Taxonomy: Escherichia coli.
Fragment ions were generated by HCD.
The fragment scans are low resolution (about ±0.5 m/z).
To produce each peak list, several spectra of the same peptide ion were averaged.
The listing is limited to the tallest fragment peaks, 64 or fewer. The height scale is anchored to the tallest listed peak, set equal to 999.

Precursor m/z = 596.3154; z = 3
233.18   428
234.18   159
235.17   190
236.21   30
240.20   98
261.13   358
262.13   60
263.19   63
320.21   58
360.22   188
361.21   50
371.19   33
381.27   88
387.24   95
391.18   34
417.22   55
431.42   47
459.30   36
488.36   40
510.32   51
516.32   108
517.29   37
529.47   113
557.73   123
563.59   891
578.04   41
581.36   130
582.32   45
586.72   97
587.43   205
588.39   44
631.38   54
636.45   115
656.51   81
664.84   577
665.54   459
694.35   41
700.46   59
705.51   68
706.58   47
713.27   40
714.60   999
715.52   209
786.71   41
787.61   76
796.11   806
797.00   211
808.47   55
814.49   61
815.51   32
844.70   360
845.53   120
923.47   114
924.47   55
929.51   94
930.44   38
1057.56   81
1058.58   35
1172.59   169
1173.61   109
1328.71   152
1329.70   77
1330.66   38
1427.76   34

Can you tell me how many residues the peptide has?
A total of 16 residues.

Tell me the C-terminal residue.
It is lysine (K).

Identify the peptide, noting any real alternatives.
VPYVGVDKDNL[Label:13C(6)]AEFSK [confident, 99%]

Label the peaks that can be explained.
  234.18 y2
  381.27 y3
  510.32 y4
  581.36 y5
  700.46 y6
  814.49 y7
  929.51 y8
  1057.56 y9
  529.47 y9++
  1172.59 y10
  586.72 y10++
  636.45 y11++
  1328.71 y12
  664.84 y12++
  1427.76 y13
  714.60 y13++
  796.11 y14++
  844.70 y15++
  563.59 y15+++
  360.22 b3
  459.30 b4
  516.32 b5
  705.51 y13-H2O++
  488.36 a5
  361.21 b3 13C
  517.29 b5 13C
  582.32 y5 13C
  815.51 y7 13C
  930.44 y8 13C
  1058.58 y9 13C
  1173.61 y10 13C
  1329.70 y12 13C